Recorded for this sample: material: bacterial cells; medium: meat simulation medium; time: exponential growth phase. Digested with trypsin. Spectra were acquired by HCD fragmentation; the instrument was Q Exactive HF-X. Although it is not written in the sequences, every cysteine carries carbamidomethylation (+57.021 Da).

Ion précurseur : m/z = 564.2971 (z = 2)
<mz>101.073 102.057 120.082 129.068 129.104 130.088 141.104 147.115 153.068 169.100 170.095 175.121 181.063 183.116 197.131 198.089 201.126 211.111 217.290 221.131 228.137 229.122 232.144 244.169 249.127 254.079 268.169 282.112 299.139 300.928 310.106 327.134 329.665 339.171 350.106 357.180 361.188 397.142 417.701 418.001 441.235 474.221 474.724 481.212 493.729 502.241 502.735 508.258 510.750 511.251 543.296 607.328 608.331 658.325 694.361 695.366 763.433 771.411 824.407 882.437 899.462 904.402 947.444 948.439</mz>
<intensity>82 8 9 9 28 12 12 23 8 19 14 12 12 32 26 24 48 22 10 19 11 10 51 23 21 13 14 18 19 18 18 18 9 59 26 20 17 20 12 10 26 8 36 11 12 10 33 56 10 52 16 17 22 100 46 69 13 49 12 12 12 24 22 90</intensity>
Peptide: EVQIN(deam)GNQPK
Match probability: 75%
Next best: EVQLN(deam)GNQPK (prob. 25%)
Neutral mass: 1126.580 Da
Fragment annotation (best match): 147.115 (y1) | 244.169 (y2) | 543.296 (y5) | 658.325 (y6) | 329.665 (y6^2+) | 771.411 (y7) | 899.462 (y8) | 229.122 (b2) | 357.180 (b3) | 129.104 (y1-18) | 130.088 (y1-17) | 882.437 (y8-17) | 211.111 (b2-18) | 339.171 (b3-18) | 102.057 (a1) | 201.126 (a2) | 101.073 (imm. Q)